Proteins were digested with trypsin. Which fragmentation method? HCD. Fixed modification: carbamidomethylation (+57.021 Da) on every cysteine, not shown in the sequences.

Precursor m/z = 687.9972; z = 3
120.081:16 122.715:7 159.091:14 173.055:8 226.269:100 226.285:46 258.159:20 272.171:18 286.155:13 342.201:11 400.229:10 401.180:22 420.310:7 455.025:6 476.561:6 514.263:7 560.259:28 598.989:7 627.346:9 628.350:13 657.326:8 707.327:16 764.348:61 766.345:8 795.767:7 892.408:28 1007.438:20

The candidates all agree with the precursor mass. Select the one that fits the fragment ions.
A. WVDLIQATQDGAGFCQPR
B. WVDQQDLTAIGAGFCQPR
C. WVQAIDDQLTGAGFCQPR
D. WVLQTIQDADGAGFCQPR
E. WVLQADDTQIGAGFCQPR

Answer: A, WVDLIQATQDGAGFCQPR.

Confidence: confident
Annotation: [(272.171, "y_2"), (400.229, "y_3"), (560.259, "y_4"), (707.327, "y_5"), (764.348, "y_6"), (892.408, "y_8"), (1007.438, "y_9"), (286.155, "b_2"), (401.180, "b_3"), (514.263, "b_4"), (627.346, "b_5"), (766.345, "y_14-NH3 2+"), (258.159, "a_2"), (173.055, "int(DG)"), (342.201, "int(DLI)"), (120.081, "F immonium"), (159.091, "W immonium")]